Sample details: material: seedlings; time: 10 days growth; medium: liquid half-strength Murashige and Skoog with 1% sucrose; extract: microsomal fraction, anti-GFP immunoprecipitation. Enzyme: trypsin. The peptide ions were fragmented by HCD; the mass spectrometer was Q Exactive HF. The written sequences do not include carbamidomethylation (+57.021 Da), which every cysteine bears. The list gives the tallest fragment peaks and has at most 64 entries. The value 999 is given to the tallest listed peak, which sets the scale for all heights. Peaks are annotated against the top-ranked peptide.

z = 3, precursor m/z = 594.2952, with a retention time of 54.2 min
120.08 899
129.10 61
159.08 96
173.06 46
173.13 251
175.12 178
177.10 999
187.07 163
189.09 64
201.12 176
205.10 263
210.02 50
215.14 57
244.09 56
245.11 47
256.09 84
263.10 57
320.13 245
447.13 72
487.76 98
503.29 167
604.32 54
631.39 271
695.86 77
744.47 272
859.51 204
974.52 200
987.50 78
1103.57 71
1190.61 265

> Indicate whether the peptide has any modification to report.
The answer is no.

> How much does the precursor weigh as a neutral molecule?
Mass (neutral) 1779.864 Da, computed as (m/z − 1.00728) × 3.

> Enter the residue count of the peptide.
16 residues.

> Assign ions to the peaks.
  175.12 y1+
  503.29 y4+
  631.39 y5+
  744.47 y6+
  859.51 y7+
  974.52 y8+
  487.76 y8++
  1103.57 y9+
  1190.61 y10+
  695.86 y12++
  205.10 b2+
  320.13 b3+
  177.10 a2+
  159.08 AS internal
  173.13 SL-CO internal
  187.07 DA internal
  201.12 SL internal
  215.14 TL internal
  263.10 FD internal
  447.13 SEDD internal
  120.08 immonium F

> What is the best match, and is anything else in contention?
#1 GFDASLSEDDIKNTLR (99%)

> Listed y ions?
y1, y4, y5, y6, y7, y8, y9, y10 and y12.

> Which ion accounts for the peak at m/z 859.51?
The peak at m/z 859.51 is assigned to y7+, which represents the last 7 residues (DIKNTLR), charge 1+.

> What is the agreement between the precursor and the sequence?
Since the calculated m/z is 594.2952, the error works out to -0.1 ppm.